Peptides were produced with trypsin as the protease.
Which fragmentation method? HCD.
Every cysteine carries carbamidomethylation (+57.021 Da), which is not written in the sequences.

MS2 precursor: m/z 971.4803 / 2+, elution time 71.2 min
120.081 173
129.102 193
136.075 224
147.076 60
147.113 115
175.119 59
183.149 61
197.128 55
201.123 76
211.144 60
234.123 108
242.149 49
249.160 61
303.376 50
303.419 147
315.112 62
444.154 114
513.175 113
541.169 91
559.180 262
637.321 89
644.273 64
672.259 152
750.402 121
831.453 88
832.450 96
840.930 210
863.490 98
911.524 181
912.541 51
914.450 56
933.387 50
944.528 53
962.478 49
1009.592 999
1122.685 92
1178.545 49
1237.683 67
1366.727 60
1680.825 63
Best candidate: NFPGCEDIPPDVVEIIK [90%]
Formula: C87H136N20O28S
Mass error: -4.8 ppm
Backbone bonds with an ion: 8 of 16
Neutral mass: 1940.946 Da
Identified fragments: 120.081 [imm(F)] | 129.102 [y1-H2O] | 147.113 [y1] | 183.149 [int IP-CO] | 211.144 [int IP] | 234.123 [a2] | 315.112 [int PGC] | 444.154 [int PGCE] | 559.180 [int PGCED] | 637.321 [int PPDVVE] | 840.930 [y15²⁺] | 912.541 [y8] | 914.450 [y16²⁺] | 933.387 [b8] | 962.478 [precursor-H2O²⁺] | 1009.592 [y9] | 1122.685 [y10] | 1237.683 [y11] | 1366.727 [y12] | 1680.825 [y15]